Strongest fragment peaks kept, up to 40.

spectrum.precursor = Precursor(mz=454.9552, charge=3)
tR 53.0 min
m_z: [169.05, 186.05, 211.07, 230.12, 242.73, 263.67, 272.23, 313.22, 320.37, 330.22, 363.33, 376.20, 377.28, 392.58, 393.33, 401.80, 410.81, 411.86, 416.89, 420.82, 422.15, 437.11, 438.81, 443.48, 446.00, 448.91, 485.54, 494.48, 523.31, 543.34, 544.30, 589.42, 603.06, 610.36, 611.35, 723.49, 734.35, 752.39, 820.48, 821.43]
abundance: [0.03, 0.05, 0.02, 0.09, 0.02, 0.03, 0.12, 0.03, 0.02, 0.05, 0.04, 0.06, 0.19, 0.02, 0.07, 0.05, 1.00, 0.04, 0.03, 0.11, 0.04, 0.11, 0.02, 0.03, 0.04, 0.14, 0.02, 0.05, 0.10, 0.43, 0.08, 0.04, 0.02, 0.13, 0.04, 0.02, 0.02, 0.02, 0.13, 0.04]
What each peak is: 376.20 -> y1+ +K(tmt); 523.31 -> y2+ +F; 610.36 -> y3+ +S; 723.49 -> y4+ +L; 820.48 -> y5+ +P; 410.81 -> y5++; 589.42 -> y6++ +K(tmt); 186.05 -> b2+ +NA; 543.34 -> b3+ +K(tmt); 272.23 -> b3++; 377.28 -> b5++ +PL; 420.82 -> b6++ +S; 494.48 -> b7++ +F; 401.80 -> y5-H2O++; 169.05 -> b2-NH3+; 448.91 -> parent-H2O+++; 544.30 -> b3+ M+1; 611.35 -> y3+ M+1; 821.43 -> y5+ M+1
Interpretation: NAK(tmt)PLSFK(tmt)
Confidence in the match: 0.99
Modifications: a TMT 6/10/11-plex tag on K3 and a TMT 6/10/11-plex tag on K8
Elemental formula: C58[13C]8H109N13[15N]2O15
Mass error: +0.1 ppm
Share of listed intensity explained: 79%
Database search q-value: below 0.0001
Precursor neutral mass: 1361.844 Da
Order not shown by the fragments: N1-A2

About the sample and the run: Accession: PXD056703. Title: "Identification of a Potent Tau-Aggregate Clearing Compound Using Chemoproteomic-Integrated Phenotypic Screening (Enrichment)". Sampled organism(s): Homo sapiens. The sample: strain: SH-SY5Y; material: cell lysate; extract: streptavidin enrichment of probe-labelled proteins. Protease: trypsin. Instrument: Orbitrap Fusion Lumos, CID. Fragment m/z values are accurate only to about 0.5.